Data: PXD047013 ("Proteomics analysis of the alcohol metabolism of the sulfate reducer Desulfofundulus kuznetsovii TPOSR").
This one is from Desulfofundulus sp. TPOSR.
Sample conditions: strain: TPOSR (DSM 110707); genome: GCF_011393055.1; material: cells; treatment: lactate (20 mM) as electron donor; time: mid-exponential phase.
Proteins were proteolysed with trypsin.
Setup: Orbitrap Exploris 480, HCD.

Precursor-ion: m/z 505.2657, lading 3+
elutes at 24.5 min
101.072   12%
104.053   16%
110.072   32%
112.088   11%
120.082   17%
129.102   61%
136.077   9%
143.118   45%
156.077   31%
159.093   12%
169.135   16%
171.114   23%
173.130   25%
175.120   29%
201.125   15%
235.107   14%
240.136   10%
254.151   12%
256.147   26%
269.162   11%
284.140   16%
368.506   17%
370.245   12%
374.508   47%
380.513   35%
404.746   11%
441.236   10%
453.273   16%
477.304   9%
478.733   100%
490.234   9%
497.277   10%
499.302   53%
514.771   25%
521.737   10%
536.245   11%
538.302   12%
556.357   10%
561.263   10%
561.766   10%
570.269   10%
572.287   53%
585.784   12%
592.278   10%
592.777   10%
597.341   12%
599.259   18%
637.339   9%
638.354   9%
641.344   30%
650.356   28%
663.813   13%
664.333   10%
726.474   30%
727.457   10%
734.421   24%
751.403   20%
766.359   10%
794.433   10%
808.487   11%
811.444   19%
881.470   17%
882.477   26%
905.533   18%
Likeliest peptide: GLTVDFSGTHPQVR (near certain, 99%)
Molecular formula: C66H104N20O21
Monoisotopic mass: 1512.7685 Da
Error: +4.5 ppm
Explained intensity: 27%
Order taken from the database: G1-L2, T3-V4, G8-H10, P11-V13
Fragment assignments:
mz,ion
499.302,y4
572.287,y10^2+
143.118,a2
110.072,immonium H
175.120,y1
514.771,y9^2+
171.114,b2
881.470,y8
120.082,immonium F
254.151,b3-H2O
101.072,immonium Q
112.088,immonium R-NH3
441.236,y8^2+
794.433,y7